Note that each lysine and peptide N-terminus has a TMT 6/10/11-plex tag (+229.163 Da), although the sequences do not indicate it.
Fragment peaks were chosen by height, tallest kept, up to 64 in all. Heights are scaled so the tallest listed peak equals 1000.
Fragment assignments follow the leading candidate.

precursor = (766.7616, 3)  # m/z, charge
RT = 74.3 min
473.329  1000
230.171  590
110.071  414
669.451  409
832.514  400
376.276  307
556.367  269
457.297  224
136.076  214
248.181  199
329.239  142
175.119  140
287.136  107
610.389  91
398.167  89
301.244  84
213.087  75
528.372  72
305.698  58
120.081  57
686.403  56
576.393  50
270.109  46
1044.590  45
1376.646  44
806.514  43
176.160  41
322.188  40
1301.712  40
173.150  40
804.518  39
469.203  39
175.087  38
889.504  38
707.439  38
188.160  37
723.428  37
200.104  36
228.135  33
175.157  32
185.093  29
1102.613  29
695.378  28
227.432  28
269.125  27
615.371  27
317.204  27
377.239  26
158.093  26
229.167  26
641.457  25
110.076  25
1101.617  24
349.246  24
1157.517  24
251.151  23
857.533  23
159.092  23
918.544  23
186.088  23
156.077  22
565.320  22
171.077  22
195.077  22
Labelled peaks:
376.276 → y1
473.329 → y2
610.389 → y3
305.698 → y3^2
329.239 → b1
457.297 → b2
556.367 → b3
669.451 → b4
832.514 → b5
1044.590 → b7
1101.617 → b8
806.514 → y5-CH4SO
301.244 → a1
528.372 → a3
641.457 → a4
804.518 → a5
158.093 → int GQ-CO
185.093 → int PD-CO
186.088 → int GQ
200.104 → int QA
213.087 → int PD
228.135 → int QV
251.151 → int IH
270.109 → int PDG
398.167 → int PDGQ
469.203 → int PDGQA
110.071 → imm H
136.076 → imm Y
230.171 → intact tag
1102.613 → b8 M+1
ID: VQVLYPDGQAQM[+15.9949]IHPK (very high)
Mods: oxidation on M12; Monoisotopic mass: 2297.2608 Da; Intensity explained: 77%; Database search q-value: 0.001; Source protein: Integrator complex subunit 4 (INTS4, Q96HW7); Position in protein: 863-878; Species: Homo sapiens; Observed mass: 2297.263 Da; Residues the ladder does not order: P6-D7, Q9-I13

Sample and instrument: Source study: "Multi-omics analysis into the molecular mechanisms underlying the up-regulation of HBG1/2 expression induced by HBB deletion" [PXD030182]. Organism(s): Homo sapiens. Conditions of this sample: strain: HUDEP2; material: cells; mixed conditions: wild type and HBB knockout. Peptides were generated by digestion with trypsin. The fragmentation method was HCD, and the measurements were made on LTQ Orbitrap.